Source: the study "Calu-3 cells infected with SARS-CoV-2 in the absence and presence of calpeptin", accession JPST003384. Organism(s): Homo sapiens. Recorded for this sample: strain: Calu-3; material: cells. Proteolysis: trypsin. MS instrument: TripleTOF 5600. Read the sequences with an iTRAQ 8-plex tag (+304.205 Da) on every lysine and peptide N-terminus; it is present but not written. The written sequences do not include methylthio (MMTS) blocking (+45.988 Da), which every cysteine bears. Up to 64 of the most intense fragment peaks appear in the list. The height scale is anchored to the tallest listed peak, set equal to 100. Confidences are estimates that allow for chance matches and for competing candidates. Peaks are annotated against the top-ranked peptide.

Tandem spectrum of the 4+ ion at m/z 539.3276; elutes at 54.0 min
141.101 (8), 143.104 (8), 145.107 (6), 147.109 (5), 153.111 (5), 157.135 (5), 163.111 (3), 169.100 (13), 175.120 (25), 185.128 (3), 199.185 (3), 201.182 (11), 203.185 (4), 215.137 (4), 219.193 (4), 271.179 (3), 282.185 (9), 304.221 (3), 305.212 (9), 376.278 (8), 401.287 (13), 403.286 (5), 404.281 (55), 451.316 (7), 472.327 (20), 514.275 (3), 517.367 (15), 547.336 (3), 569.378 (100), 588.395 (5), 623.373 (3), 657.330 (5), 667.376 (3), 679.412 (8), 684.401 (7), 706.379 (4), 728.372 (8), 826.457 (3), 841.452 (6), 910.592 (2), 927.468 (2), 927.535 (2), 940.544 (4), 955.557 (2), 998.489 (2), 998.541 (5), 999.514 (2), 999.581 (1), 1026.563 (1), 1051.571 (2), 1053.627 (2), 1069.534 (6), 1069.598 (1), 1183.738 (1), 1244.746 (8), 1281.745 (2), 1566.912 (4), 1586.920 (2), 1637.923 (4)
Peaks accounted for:
y1 +R: 175.120
y3 +LL: 401.287
y4 +A: 472.327
y5 +P: 569.378
y6 +D: 684.401
y14: 1566.912
y15 +A: 1637.923
b1 +V: 404.281
b2 +I: 517.367
b3 +A: 588.395
b9: 1244.746
b10^2+ +I: 679.412
y2-17: 271.179
y6-17: 667.376
int(IA-28): 157.135
int(IA): 185.128
cleaved tag: 305.212
Hits: {"VIAATNRVDILDPALLR": "99%"}
PTMs: only the fixed ones
Elemental formula: C89[13C]7H168N27[15N]O27
Monoisotopic mass: 2153.2839 Da
Cleavages seen: 10 of 16
Protein: 26S proteasome regulatory subunit 6A (PSMC3, P17980)
Position in protein: 328-344
Taxon: Homo sapiens
Neutral mass: 2153.281 Da
Order not fixed by the main ion series: A4-D9